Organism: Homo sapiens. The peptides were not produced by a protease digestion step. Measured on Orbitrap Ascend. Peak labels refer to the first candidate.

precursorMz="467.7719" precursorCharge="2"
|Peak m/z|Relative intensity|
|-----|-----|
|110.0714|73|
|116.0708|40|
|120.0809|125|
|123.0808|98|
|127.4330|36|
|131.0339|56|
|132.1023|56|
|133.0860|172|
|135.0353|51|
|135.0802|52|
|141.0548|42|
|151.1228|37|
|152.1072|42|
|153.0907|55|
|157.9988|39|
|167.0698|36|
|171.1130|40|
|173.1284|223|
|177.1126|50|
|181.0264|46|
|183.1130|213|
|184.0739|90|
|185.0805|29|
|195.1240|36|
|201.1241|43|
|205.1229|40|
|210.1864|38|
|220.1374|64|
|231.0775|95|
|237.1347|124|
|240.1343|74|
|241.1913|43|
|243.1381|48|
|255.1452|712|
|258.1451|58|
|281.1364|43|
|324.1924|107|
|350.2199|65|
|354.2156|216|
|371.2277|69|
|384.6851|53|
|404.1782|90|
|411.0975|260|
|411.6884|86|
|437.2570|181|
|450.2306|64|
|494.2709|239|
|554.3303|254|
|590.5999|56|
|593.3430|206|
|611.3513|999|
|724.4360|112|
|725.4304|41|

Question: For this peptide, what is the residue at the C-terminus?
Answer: V, that is, valine.

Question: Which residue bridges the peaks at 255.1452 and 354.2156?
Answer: Gap of 99.0704 observed, consistent with residue mass 99.0684 for valine (V).

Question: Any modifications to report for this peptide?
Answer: Yes. Mods: cyclisation to pyroglutamate on the N-terminus.

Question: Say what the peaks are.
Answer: 255.1452 (y2), 354.2156 (y3), 554.3303 (y5), 611.3513 (y6), 724.4360 (y7), 324.1924 (b3), 237.1347 (y2-H2O), 593.3430 (y6-H2O), 450.2306 (b5-H2O), 183.1130 (a2), 171.1130 (internal LG), 173.1284 (internal SL-CO), 201.1241 (internal SL), 240.1343 (internal LGS-H2O), 258.1451 (internal LGS), 350.2199 (internal LVH), 371.2277 (internal LGSL), 110.0714 (H immonium)

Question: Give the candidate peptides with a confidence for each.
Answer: (pyro)-QVLGSLVHV, probability 99%